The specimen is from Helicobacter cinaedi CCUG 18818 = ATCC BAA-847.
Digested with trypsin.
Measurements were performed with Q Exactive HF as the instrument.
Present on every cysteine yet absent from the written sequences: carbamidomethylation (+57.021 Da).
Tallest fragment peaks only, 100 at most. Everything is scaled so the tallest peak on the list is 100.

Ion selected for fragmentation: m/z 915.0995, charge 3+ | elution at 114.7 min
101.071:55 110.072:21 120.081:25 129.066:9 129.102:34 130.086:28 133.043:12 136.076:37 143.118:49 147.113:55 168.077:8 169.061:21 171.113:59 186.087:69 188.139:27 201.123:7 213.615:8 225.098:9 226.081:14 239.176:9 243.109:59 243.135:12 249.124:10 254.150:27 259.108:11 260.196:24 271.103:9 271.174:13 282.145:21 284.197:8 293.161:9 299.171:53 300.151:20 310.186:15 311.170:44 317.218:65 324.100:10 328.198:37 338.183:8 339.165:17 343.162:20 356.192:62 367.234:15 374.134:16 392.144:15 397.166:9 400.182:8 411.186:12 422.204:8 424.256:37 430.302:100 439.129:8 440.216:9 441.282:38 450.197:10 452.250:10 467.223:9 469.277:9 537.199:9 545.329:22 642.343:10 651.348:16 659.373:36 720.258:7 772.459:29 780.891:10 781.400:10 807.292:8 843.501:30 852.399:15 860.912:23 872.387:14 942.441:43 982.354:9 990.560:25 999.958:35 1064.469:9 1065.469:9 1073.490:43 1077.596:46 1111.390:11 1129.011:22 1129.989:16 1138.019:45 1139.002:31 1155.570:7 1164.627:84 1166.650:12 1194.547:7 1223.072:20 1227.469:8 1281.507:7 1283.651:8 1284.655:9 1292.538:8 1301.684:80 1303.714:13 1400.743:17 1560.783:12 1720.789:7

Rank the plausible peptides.
IGQGIEFDYCCVHSSFALNDLGIK
ID confidence: almost certain, 99%
Alternatives: none found

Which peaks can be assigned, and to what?
y4 at 430.302, y11 at 1164.627, y12 at 1301.684, internal-GQ at 186.087, y3 at 317.218, b4 at 356.192, internal-GQG at 243.109, b2 at 171.113, imm(Q) at 101.071, y1 at 147.113, b3 at 299.171, a2 at 143.118, y10 at 1077.596, y19(2+) at 1138.019, y18(2+) at 1073.490, y16(2+) at 942.441, a5 at 441.282, imm(Y) at 136.076, a4 at 328.198, y6 at 659.373, y17(2+) at 999.958, y1-H2O at 129.102, y8 at 843.501, y7 at 772.459, y1-NH3 at 130.086, y9 at 990.560, imm(F) at 120.081, y2 at 260.196, y15(2+) at 860.912, y5 at 545.329, y19-H2O(2+) at 1129.011, imm(H) at 110.072, b3-NH3 at 282.145, y21(2+) at 1223.072, internal-LND at 343.162, b4-NH3 at 339.165, y13 at 1400.743, internal-EFD-H2O at 374.134, y12(2+) at 651.348, y15-NH3(2+) at 852.399, internal-EFD at 392.144, a3 at 271.174, internal-IE at 243.135, y14 at 1560.783, imm(C(cam)) at 133.043, internal-YC at 324.100, b5-NH3 at 452.250, y14(2+) at 780.891, y6-NH3 at 642.343, y12-NH3 at 1284.655, b5 at 469.277, internal-CVH at 397.166, internal-HS at 225.098, internal-LGI at 284.197, internal-NDLG at 400.182, internal-DYC at 439.129, b4-H2O at 338.183, y20(2+) at 1194.547

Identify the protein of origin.
Carbamoyl phosphate synthase large chain (carB, A0AAI8QGU9), residues 706 to 729.